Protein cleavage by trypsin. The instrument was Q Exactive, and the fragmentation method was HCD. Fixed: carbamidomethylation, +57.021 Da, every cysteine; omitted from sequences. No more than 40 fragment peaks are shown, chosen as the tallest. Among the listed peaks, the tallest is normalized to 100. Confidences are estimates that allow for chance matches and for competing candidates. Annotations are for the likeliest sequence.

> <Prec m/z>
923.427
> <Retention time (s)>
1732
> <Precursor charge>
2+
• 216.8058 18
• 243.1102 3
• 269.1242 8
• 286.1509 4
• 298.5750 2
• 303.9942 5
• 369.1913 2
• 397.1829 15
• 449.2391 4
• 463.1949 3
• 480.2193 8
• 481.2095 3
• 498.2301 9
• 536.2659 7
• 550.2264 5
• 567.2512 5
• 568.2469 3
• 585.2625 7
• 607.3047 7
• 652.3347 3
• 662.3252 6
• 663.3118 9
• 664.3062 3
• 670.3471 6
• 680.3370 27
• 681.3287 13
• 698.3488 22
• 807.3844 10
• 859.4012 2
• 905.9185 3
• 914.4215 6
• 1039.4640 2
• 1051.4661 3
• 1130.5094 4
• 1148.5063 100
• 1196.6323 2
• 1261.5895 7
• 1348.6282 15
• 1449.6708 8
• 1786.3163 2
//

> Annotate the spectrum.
{"y5": 449.2391, "y6 +S": 536.2659, "y7 +A": 607.3047, "y9 +AE": 807.3844, "y12 +PED": 1148.5063, "y13 +I": 1261.5895, "y14 +S": 1348.6282, "y15 +T": 1449.6708, "b3 +PGN": 269.1242, "b4 +Q": 397.1829, "b5 +T": 498.2301, "b6 +S": 585.2625, "b7 +I": 698.3488, "b10 +PED": 1039.4640, "b5-H2O": 480.2193, "b6-H2O": 567.2512, "b7-H2O": 680.3370, "a7": 670.3471, "parent-H2O(2+)": 914.4215, "int(NQ)": 243.1102}

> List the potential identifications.
PGNQTSIPEDAEASGGSTK
Confidence: confident
Alternative assignments: none

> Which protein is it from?
A-kinase anchoring protein 12 (AKAP12, A0A3Q1MSB2), residues 1670 to 1688.

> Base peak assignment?
The peak at m/z 1148.5063 is the ion y12, which here means the last 12 residues (PEDAEASGGSTK), charge 1+.

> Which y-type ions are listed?
y5, y6, y7, y9, y12, y13, y14 and y15.

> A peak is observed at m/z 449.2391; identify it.
mz=449.2391; ion=y5; description=the last 5 residues (GGSTK), charge 1+